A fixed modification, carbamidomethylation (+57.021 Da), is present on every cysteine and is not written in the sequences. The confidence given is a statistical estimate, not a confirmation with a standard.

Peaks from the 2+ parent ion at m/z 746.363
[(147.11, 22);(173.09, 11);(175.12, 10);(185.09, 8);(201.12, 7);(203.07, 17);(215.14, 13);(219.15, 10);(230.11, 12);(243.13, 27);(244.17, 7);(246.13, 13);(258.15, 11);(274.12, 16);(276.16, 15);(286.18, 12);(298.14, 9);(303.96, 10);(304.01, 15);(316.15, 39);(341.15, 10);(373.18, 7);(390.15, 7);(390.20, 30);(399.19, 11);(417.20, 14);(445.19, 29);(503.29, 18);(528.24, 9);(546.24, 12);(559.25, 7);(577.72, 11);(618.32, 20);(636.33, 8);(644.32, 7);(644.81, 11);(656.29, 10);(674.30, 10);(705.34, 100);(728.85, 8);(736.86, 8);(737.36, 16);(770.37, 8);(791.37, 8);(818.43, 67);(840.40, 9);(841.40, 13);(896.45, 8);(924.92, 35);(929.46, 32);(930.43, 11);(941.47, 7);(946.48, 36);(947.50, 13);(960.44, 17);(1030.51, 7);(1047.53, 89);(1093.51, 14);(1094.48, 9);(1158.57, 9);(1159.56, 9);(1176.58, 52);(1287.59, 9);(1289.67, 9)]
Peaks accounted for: y1+ 147.11 | y2+ 276.16 | y3+ 390.20 | y4+ 503.29 | y5+ 618.32 | y6+ 705.34 | y7+ 818.43 | y8+ 946.48 | y9+ 1047.53 | y10+ 1176.58 | y11+ 1289.67 | b2+ 203.07 | b3+ 316.15 | b4+ 445.19 | b5+ 546.24 | b6+ 674.30 | y2-H2O+ 258.15 | y3-NH3+ 373.18 | y8-NH3+ 929.46 | y9-NH3+ 1030.51 | y10-H2O+ 1158.57 | y10-NH3+ 1159.56 | y11-H2O++ 636.33 | b3-H2O+ 298.14 | b5-H2O+ 528.24 | b6-H2O+ 656.29 | b7-NH3+ 770.37 | a4+ 417.20 | p-H2O++ 737.36 | internal IS 201.12 | internal LE-CO 215.14 | internal TQ 230.11 | internal LE 243.13
ID: SDLETQISDLNEK
ID confidence: 99%
Chemical formula: C61H102N16O27
Intensity explained: 69%
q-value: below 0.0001
Protein match: Uveal autoantigen with coiled-coil domains and ankyrin repeats protein (UACA, Q8HYY4)
Residues: 1219-1231
Taxon: Bos taurus
Neutral mass: 1490.711 Da
Order taken from the database: S1-D2

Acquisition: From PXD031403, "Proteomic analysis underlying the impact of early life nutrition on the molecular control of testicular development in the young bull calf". The sample analysed here came from Bos taurus. Recorded for this sample: material: testes parenchyma. The digesting enzyme was trypsin. Spectra were acquired by HCD fragmentation; the instrument was Q Exactive.